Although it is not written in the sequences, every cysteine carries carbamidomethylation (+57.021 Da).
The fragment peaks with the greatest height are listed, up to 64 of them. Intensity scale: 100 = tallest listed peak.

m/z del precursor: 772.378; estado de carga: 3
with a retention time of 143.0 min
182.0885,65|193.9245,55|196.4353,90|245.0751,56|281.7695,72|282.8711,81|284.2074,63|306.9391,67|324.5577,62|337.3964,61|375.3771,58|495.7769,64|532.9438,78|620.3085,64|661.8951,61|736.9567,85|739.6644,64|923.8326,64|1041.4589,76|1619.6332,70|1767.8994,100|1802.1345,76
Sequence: GPARGDGIDSDIIDEAIYYFK
Posterior probability: 60%
Observed mass: 2314.112 Da
Matched peaks:
182.0885,65 unassigned|193.9245,55 unassigned|196.4353,90 unassigned|245.0751,56 unassigned|281.7695,72 unassigned|282.8711,81 unassigned|284.2074,63 unassigned|306.9391,67 unassigned|324.5577,62 unassigned|337.3964,61 unassigned|375.3771,58 unassigned|495.7769,64 unassigned|532.9438,78 unassigned|620.3085,64 y4|661.8951,61 unassigned|736.9567,85 unassigned|739.6644,64 unassigned|923.8326,64 unassigned|1041.4589,76 b11|1619.6332,70 unassigned|1767.8994,100 unassigned|1802.1345,76 unassigned

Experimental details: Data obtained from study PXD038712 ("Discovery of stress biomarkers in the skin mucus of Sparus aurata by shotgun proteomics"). Sample organism: Sparus aurata. Sample details: material: skin mucus; treatment: hypoxia. Digestion enzyme: trypsin. Instrument used: Q Exactive.